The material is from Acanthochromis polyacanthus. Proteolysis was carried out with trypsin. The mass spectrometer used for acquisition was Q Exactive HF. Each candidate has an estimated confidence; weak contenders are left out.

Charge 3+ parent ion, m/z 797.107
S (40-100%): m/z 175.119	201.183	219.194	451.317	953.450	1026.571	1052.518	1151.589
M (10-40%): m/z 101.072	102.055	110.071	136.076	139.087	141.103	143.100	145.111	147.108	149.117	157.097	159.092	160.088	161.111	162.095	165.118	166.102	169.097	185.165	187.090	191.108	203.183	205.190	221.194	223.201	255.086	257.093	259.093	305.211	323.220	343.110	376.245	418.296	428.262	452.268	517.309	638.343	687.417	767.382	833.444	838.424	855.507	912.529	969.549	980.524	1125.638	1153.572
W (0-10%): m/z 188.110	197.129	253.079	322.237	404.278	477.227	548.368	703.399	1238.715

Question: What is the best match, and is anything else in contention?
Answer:
1. (+304.21)-FADEADVVIVGGGPAGLSAAIR | high

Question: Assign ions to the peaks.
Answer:
* 102.055 = immonium E
* 175.119 = y1
* 305.211 = whole tag
* 428.262 = y9++
* 517.309 = y5
* 638.343 = b3
* 687.417 = y7
* 767.382 = b4
* 838.424 = b5
* 855.507 = y9
* 912.529 = y10
* 953.450 = b6
* 969.549 = y11
* 1026.571 = y12
* 1052.518 = b7
* 1125.638 = y13
* 1151.589 = b8
* 1238.715 = y14

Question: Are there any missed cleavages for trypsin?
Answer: No missed sites.